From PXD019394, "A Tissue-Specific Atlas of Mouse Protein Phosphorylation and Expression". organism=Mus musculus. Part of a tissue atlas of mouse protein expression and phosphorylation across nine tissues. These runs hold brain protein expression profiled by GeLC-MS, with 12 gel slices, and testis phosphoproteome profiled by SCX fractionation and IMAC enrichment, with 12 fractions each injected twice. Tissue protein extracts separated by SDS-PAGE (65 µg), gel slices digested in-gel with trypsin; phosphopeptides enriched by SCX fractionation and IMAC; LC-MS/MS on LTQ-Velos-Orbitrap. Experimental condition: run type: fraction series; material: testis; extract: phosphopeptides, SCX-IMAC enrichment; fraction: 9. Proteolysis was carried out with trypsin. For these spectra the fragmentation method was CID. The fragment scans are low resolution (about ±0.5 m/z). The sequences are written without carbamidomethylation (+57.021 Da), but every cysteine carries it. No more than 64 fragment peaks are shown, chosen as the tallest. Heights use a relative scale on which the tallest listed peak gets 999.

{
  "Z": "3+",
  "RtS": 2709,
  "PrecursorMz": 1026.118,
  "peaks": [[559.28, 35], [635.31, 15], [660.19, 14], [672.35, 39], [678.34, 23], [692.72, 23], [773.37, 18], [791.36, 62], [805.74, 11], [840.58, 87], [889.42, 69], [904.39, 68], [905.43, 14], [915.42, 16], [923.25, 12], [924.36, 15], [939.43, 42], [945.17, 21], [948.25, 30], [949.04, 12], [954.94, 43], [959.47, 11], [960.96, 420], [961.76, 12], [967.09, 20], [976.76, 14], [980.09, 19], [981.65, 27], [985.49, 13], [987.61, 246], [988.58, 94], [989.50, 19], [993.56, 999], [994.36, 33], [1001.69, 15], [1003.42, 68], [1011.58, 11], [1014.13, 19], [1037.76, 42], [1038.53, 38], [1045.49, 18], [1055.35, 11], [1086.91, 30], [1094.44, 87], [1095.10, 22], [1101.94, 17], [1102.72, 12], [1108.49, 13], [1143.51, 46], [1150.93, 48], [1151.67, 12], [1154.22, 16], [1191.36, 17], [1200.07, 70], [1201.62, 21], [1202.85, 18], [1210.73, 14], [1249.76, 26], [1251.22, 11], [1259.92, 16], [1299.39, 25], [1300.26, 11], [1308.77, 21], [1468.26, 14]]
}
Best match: FSKDTVIIVS[Phospho]EPS[Phospho]EDEESHDLPSVTR, probability 0.98
Calculated mass: 3075.3363 Da; Share of listed intensity explained: 48%; Bonds covered: 8 of 25; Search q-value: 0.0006; Neutral mass: 3075.332 Da; Order taken from the database: F1-V6, S10-E11, P12-E14, D15-D20, P22-R26
Peak annotations:
| m/z | ion |
|---|---|
| 559.28 | y5 |
| 672.35 | y6 |
| 678.34 | b6 |
| 692.72 | y12++ |
| 791.36 | b7 |
| 889.42 | y15++ |
| 993.56 | prec-H3PO4+++ |
| 1003.42 | b9 |
| 1086.91 | y18++ |
| 1094.44 | y19-H3PO4++ |
| 1143.51 | y19++ |
| 1150.93 | y20-H3PO4++ |
| 1200.07 | y20++ |
| 1201.62 | b11-H3PO4 |
| 1308.77 | y23-H3PO4++ |